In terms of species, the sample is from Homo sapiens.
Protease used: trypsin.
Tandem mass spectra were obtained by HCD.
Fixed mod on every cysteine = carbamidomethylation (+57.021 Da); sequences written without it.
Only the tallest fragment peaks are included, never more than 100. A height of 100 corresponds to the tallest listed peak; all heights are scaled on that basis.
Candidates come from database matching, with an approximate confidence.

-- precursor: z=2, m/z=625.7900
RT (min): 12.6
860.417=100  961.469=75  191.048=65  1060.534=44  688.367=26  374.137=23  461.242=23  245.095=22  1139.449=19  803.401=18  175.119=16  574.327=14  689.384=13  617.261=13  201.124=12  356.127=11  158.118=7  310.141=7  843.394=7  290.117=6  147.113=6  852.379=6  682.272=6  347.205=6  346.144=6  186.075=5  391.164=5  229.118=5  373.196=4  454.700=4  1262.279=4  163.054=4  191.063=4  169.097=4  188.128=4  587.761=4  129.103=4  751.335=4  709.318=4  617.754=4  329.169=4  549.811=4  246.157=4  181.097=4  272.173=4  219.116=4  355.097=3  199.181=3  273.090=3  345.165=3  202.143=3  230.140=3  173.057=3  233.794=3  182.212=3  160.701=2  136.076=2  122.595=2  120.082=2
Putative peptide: (carb)-M(ox)VTGDNINTAR
Reliability: confident, 99%
Other candidates: none
Formula: C48H83N17O20S
Precursor mass error: -5.3 ppm
Intensity explained: 63%
Backbone bonds with an ion: 10 of 10
Precursor neutral mass: 1249.565 Da
Peaks accounted for:
163.054: a1+
173.057: int GD
175.119: y1+
191.048: b1+
201.124: int VT
246.157: y2+
290.117: b2+
347.205: y3+
391.164: b3+
461.242: y4+
574.327: y5+
688.367: y6+
803.401: y7+
843.394: y8-NH3+
860.417: y8+
961.469: y9+
1060.534: y10+